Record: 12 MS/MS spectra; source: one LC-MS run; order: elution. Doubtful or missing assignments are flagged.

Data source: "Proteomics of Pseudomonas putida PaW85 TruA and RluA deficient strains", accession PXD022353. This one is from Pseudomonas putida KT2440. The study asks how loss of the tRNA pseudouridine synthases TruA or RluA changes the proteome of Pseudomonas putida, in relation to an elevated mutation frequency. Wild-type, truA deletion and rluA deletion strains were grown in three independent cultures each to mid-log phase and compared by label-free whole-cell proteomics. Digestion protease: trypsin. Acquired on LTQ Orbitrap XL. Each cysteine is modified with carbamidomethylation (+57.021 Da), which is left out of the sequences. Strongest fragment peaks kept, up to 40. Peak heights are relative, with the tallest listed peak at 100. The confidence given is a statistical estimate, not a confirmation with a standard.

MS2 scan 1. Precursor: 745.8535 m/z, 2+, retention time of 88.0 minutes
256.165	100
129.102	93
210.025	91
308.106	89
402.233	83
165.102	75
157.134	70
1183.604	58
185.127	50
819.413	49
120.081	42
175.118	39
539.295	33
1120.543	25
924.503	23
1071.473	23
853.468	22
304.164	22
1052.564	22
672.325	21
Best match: FCMGAAWKHPSAK - confident, 99%
Marked peaks: 402.233 = y4, 539.295 = y5, 853.468 = y7, 924.503 = y8, 1052.564 = y10, 1183.604 = y11, 672.325 = y12 2+, 308.106 = b2, 129.102 = y1-H2O, 1071.473 = b9-H2O, 120.081 = immonium F

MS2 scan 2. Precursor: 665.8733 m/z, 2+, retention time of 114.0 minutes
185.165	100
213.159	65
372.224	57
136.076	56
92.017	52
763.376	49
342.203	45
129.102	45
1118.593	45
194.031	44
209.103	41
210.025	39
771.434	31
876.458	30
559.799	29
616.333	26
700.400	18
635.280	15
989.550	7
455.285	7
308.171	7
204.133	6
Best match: VIELIKNEMGGK - confident, 99%
Marked peaks: 204.133 = y2, 635.280 = y6, 763.376 = y7, 876.458 = y8, 989.550 = y9, 1118.593 = y10, 559.799 = y10 2+, 616.333 = y11 2+, 213.159 = b2, 342.203 = b3, 455.285 = b4, 129.102 = y1-H2O, 185.165 = a2

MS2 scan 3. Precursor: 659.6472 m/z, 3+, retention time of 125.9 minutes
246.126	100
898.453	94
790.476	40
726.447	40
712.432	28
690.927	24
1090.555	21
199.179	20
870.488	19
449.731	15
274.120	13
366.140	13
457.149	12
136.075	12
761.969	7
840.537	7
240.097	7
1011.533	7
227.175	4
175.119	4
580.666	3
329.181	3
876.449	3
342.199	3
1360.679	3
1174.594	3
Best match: CLGGSAAGEYLPGHTSMIR - fairly confident, 90%
Marked peaks: 175.119 = y1, 898.453 = y8, 449.731 = y8 2+, 1011.533 = y9, 1174.594 = y10, 1360.679 = y12, 274.120 = b2, 246.126 = a2, 136.075 = immonium Y

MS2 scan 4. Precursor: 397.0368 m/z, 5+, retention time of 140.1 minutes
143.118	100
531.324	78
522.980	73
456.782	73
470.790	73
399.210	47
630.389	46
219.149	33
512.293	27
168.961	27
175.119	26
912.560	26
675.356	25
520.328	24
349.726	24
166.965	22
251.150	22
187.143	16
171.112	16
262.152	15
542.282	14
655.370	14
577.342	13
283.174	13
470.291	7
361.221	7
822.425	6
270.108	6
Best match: IGIMPGHIHLPGKVGIVSR - confident, 99%
Marked peaks: 175.119 = y1, 262.152 = y2, 361.221 = y3, 531.324 = y5, 630.389 = y6, 912.560 = y9, 456.782 = y9 2+, 522.980 = y15 3+, 171.112 = b2, 512.293 = b5, 143.118 = a2, 251.150 = int(HI), 283.174 = int(PGK), 542.282 = int(PGHIH), 655.370 = int(PGHIHL)

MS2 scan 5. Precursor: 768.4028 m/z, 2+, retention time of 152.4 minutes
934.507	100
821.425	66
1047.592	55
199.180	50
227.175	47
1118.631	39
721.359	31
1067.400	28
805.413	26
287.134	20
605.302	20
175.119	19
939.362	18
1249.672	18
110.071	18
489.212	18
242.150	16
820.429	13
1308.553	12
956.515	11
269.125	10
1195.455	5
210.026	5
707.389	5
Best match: ASQMAILNANYIAR - confident, 99%
Marked peaks: 175.119 = y1, 707.389 = y6, 821.425 = y7, 934.507 = y8, 1047.592 = y9, 1118.631 = y10, 1249.672 = y11, 287.134 = b3, 489.212 = b5, 269.125 = b3-H2O, 199.180 = int(IL-CO), 227.175 = int(IL)

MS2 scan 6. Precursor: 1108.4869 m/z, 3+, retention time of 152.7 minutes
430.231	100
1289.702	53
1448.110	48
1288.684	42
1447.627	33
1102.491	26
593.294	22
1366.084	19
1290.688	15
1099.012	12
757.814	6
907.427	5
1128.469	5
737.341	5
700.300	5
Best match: GAHAREDFEDRDDENWLCHTLYYPGEK - tentative, 60%
Marked peaks: 430.231 = y4, 593.294 = y5, 737.341 = b7, 1128.469 = b10, 700.300 = b12 2+, 757.814 = b13 2+, 1366.084 = b22 2+, 1447.627 = b23 2+, 1102.491 = precursor-H2O 3+

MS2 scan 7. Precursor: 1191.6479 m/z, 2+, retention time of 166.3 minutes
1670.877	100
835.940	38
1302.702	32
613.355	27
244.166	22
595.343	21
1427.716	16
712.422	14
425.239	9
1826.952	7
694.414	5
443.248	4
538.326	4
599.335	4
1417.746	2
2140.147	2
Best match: EIVTLGVPGVDPNKAVGTYVEPK - fairly confident, 90%
Marked peaks: 244.166 = y2, 1302.702 = y12, 1417.746 = y13, 1670.877 = y16, 835.940 = y16 2+, 1826.952 = y18, 2140.147 = y21, 443.248 = b4, 613.355 = b6, 712.422 = b7, 425.239 = b4-H2O, 538.326 = b5-H2O, 595.343 = b6-H2O, 694.414 = b7-H2O

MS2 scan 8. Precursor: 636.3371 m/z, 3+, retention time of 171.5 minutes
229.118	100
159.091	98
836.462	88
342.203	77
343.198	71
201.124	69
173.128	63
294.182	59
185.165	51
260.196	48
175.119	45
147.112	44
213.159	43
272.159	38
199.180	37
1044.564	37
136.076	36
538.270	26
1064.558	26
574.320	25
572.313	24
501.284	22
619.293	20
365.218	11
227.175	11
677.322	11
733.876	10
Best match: LDLVISDSPMPNHLDIK - confident, 99%
Marked peaks: 147.112 = y1, 260.196 = y2, 836.462 = y7, 1064.558 = y9, 677.322 = y12 2+, 733.876 = y13 2+, 229.118 = b2, 342.203 = b3, 201.124 = a2

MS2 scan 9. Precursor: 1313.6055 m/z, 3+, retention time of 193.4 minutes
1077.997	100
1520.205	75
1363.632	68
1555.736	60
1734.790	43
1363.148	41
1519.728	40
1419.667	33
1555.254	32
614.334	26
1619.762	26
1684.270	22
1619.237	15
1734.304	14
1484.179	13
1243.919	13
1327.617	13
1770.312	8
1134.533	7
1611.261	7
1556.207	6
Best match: AAEEATEQAAELAEEQLPGEELLQDEQEGTDGERPR - fairly confident, 90%
Marked peaks: 614.334 = y5, 1077.997 = y19 2+, 1134.533 = y20 2+, 1327.617 = y23 2+, 1363.148 = y24 2+, 1419.667 = y25 2+, 1484.179 = y26 2+, 1519.728 = y27 2+, 1555.254 = y28 2+, 1619.237 = y29 2+, 1734.304 = y31 2+

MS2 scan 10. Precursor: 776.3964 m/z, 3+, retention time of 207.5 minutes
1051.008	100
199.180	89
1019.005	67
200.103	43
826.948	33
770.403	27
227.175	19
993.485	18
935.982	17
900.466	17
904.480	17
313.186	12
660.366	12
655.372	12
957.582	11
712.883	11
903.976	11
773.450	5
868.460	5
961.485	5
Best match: LLDDAM[+15.9949]LDDILRPENMIAPR - fairly confident, 90%
Marked peaks: 655.372 = y11 2+, 712.883 = y12 2+, 770.403 = y13 2+, 826.948 = y14 2+, 900.466 = y15 2+, 935.982 = y16 2+, 993.485 = y17 2+, 1051.008 = y18 2+, 227.175 = b2, 868.460 = y15-CH4SO 2+, 903.976 = y16-CH4SO 2+, 1019.005 = y18-CH4SO 2+, 199.180 = a2, 904.480 = y16-CH4SO 2+ isotope

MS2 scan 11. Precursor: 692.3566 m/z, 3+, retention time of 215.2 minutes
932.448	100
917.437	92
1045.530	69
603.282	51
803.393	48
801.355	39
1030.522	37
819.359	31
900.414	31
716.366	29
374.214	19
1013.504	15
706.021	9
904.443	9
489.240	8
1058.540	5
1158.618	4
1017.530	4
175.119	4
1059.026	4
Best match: MRTDDLSLLLNSLNDAQR - confident, 99%
Marked peaks: 175.119 = y1, 374.214 = y3, 489.240 = y4, 603.282 = y5, 716.366 = y6, 803.393 = y7, 917.437 = y8, 1030.522 = y9, 819.359 = b7, 932.448 = b8, 1045.530 = b9, 1158.618 = b10, 900.414 = y8-NH3, 1013.504 = y9-NH3, 801.355 = b7-H2O, 1017.530 = a9

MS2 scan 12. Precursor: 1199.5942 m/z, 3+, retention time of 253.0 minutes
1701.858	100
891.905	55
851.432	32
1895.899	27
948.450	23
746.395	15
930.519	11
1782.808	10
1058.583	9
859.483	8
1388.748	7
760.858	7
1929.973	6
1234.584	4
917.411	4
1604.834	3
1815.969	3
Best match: RKDCEEVGFISQAFDLPSETTQQALTELIDR - fairly confident, 90%
Marked peaks: 746.395 = y6, 859.483 = y7, 930.519 = y8, 1058.583 = y9, 1388.748 = y12, 1701.858 = y15, 851.432 = y15 2+, 1929.973 = y17, 917.411 = b7, 1234.584 = b10, 760.858 = b13 2+, 1782.808 = b15, 891.905 = b15 2+, 1895.899 = b16, 948.450 = b16 2+